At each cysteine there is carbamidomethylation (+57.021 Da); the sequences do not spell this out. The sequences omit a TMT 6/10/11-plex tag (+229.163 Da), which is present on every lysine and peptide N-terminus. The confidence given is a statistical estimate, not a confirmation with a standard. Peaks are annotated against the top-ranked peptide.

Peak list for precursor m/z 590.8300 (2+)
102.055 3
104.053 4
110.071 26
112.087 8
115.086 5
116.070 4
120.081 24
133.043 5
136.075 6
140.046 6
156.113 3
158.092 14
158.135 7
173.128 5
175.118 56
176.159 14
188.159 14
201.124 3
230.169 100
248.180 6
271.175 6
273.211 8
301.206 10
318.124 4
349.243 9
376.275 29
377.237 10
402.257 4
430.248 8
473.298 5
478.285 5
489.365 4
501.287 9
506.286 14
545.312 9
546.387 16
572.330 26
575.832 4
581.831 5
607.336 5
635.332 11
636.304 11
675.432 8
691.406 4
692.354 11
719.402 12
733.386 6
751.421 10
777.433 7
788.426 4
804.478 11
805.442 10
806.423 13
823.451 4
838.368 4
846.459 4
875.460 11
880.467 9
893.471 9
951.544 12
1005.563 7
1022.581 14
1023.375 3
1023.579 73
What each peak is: 175.118 is y(1) +R; 751.421 is y(7); 880.467 is y(8) +E; 301.206 is b(1) +A; 430.248 is b(2) +E; 501.287 is b(3) +A; 572.330 is b(4) +A; 719.402 is b(5) +F; 806.423 is b(6) +S; 893.471 is b(7) +S; 158.092 is y(1)-NH3; 271.175 is y(2)-NH3; 733.386 is y(7)-H2O; 788.426 is b(6)-H2O; 875.460 is b(7)-H2O; 273.211 is a(1); 402.257 is a(2); 473.298 is a(3); 581.831 is p-H2O²⁺; 102.055 is immonium E; 112.087 is immonium R-NH3; 120.081 is immonium F; 230.169 is whole tag
Sequence: AEAAFSSLR (secure)
Monoisotopic mass: 1179.6451 Da | Share of listed intensity explained: 47% | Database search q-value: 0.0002 | From protein: Nuclear cap-binding protein subunit 1 (NEMVEDRAFT_v1g193215, A7ST09) | Protein positions: 541-549 | Organism: Nematostella vectensis | Precursor neutral mass: 1179.645 Da | Residues the ladder does not order: none

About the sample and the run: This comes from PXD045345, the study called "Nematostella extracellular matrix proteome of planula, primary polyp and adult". The sample analysed here came from Nematostella vectensis. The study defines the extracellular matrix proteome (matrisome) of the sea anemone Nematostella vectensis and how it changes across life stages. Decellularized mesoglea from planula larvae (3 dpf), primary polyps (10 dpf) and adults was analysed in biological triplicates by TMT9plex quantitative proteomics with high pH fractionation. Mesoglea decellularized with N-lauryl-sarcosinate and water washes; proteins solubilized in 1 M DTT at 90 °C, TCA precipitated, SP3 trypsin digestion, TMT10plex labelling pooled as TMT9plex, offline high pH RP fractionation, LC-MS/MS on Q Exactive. Recorded for this sample: material: decellularized mesoglea (extracellular matrix). Digested with trypsin. The instrument used was Q Exactive.